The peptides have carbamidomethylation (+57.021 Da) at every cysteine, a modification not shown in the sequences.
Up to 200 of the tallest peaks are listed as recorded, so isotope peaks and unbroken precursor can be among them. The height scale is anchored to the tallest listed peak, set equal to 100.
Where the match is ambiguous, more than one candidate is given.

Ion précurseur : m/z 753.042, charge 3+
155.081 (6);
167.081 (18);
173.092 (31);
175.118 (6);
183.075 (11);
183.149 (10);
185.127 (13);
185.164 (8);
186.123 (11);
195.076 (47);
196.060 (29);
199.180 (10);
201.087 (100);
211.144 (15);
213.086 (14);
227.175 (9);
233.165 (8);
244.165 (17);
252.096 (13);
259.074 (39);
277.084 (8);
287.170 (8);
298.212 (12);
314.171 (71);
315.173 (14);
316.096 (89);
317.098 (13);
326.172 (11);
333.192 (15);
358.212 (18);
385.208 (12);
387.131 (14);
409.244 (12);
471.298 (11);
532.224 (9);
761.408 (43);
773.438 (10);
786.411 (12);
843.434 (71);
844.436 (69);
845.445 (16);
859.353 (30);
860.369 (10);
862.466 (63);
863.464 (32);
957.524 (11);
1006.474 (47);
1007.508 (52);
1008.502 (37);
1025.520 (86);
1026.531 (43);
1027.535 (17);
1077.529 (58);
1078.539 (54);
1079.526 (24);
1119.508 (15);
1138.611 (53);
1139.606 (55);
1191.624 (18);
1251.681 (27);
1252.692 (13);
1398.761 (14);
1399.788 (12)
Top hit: EM[Oxidation]GAEDPLFILYTSGSTGKPK (90%)
Formula: C100H157N23O34S; Matched intensity: 48%; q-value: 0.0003; Protein: Acetyl-coenzyme A synthetase 1 (acsA1, Q9I558); Protein positions: 252-272; Taxon: Pseudomonas aeruginosa; Residues the ladder does not order: E1-M2, G3-L8, S14-K19, P20-K21
Assigned peaks:
213.086 → b2-CH4SO
244.165 → y2
259.074 → b2-H2O
277.084 → b2
287.170 → internal-TGK
316.096 → b3-H2O
317.098 → b3-H2O 13C
326.172 → internal-DPL
358.212 → internal-PLF
387.131 → b4-H2O
471.298 → internal-PLFI
761.408 → y8
859.353 → b8
862.466 → y9
863.464 → y9 13C
1007.508 → y10-H2O
1008.502 → y10-H2O 13C
1025.520 → y10
1026.531 → y10 13C
1027.535 → y10 13C2
1119.508 → b10
1138.611 → y11
1139.606 → y11 13C
1251.681 → y12
1252.692 → y12 13C
1398.761 → y13
Further peaks fit a co-eluting peptide: EALLAYGPNLEWK (2+, m/z 752.40): b2 201.087, b3 314.171, y2 333.192, y6 786.411, y7 843.434, y9 1077.529

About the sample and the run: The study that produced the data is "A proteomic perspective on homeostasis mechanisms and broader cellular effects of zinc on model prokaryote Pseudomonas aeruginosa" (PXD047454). Sample from Pseudomonas aeruginosa PAO1. Experimental condition: material: cells; medium: M9 minimal medium; time: 16 h (mid-log phase). Enzymatic digestion was performed using trypsin. The peptides were measured on Q Exactive.